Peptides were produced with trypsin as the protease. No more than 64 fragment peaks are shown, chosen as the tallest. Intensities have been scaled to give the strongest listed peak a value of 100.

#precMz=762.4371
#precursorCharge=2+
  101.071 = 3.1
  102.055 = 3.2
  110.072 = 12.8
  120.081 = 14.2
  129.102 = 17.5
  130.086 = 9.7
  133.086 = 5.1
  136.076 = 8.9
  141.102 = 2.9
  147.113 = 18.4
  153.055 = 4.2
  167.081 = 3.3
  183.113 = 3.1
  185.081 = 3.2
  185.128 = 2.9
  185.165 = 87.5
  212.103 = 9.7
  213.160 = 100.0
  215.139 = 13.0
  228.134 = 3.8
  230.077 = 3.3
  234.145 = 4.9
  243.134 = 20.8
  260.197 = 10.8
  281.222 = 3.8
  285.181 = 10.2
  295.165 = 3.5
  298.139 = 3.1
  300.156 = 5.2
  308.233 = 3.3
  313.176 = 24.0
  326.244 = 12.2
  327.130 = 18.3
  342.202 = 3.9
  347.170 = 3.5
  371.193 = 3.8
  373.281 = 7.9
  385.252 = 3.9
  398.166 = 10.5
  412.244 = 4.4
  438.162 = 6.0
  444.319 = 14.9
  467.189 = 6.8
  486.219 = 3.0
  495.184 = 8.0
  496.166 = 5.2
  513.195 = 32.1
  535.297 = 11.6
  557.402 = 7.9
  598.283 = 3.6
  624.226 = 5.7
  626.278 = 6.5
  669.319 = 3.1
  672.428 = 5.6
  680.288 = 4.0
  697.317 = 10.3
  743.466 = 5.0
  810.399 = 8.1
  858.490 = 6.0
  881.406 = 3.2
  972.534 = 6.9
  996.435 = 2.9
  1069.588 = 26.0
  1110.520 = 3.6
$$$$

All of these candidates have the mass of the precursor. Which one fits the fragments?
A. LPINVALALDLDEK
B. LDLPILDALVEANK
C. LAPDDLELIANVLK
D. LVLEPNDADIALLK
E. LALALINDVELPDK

Which one? D, LVLEPNDADIALLK.

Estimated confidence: 99%
Matched peaks: immonium E = 102.055, y1-H2O = 129.102, y1-NH3 = 130.086, y1 = 147.113, int(IA) = 185.128, a2 = 185.165, int(PN) = 212.103, b2 = 213.160, int(LE-CO) = 215.139, int(ND) = 230.077, int(LE) = 243.134, y2 = 260.197, int(ADI) = 300.156, b3-H2O = 308.233, b3 = 326.244, int(PND) = 327.130, int(VLE) = 342.202, int(ADIA) = 371.193, y3 = 373.281, int(PNDA) = 398.166, y4 = 444.319, int(PNDAD) = 513.195, y10++ = 535.297, y5 = 557.402, int(PNDADI) = 626.278, y6 = 672.428, y7 = 743.466, y8 = 858.490, y9 = 972.534, y10 = 1069.588